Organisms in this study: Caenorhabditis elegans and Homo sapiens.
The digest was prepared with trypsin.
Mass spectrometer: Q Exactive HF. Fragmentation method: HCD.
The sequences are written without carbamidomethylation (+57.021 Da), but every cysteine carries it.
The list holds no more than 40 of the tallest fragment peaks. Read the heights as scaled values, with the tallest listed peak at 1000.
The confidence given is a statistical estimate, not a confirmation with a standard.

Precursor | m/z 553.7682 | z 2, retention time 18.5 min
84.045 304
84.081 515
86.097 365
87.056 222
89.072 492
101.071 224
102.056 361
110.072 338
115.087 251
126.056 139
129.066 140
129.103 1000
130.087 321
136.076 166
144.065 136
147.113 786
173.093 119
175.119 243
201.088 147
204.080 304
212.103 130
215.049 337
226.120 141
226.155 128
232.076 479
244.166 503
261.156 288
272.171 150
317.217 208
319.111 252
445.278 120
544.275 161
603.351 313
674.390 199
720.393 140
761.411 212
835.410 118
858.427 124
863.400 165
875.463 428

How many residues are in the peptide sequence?
Peptide length = 11 residues.

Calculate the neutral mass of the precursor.
In daltons, 1105.522, from (m/z − 1.00728) × 2.

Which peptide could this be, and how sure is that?
- ACNSASAQGLK, probability 99%

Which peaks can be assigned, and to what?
{"y1": 147.113, "y3": 317.217, "y4": 445.278, "y6": 603.351, "y7": 674.390, "y8": 761.411, "y9": 875.463, "b2": 232.076, "y1-H2O": 129.103, "y1-NH3": 130.087, "y9-NH3": 858.427, "a2": 204.080, "imm. Q-NH3": 84.045, "imm. K-NH3": 84.081, "imm. L/I": 86.097, "imm. N": 87.056, "imm. Q": 101.071}

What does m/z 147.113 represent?
m/z 147.113 = y1; the last residue (K), charge 1+.